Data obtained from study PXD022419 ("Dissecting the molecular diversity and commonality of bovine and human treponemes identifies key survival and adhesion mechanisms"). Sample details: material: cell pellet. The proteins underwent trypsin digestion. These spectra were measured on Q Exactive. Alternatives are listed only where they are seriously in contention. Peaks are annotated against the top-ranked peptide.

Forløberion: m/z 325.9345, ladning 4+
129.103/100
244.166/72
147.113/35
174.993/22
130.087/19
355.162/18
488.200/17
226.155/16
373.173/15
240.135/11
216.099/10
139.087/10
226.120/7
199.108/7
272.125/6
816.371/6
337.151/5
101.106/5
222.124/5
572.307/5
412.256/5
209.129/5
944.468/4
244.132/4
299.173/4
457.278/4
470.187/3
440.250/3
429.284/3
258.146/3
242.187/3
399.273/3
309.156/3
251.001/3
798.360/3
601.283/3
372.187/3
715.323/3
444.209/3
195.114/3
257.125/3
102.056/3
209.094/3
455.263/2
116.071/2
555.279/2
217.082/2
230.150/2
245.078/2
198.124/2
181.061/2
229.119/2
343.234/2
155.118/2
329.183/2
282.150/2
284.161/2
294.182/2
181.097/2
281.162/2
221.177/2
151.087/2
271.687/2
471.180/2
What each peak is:
mz,ion
147.113,y1
244.166,y2
282.150,y7^3
242.187,b2
343.234,b3
457.278,b4
129.103,y1-H2O
130.087,y1-NH3
226.155,y2-H2O
440.250,b4-NH3
429.284,a4
329.183,int. TNI
355.162,int. DEK-H2O
373.173,int. DEK
444.209,int. TNID
488.200,int. DEKD
102.056,Imm-E
Candidate sequences:
1) IKTNIDEKDPK (prob. 98%)
Calculated mass: 1299.7034 Da
Precursor mass error: +4.2 ppm
Intensity explained: 62%
Source protein: BMP family ABC transporter substrate-binding protein (FUT82_12460, A0AAE6M7N3)
Position in protein: 351-361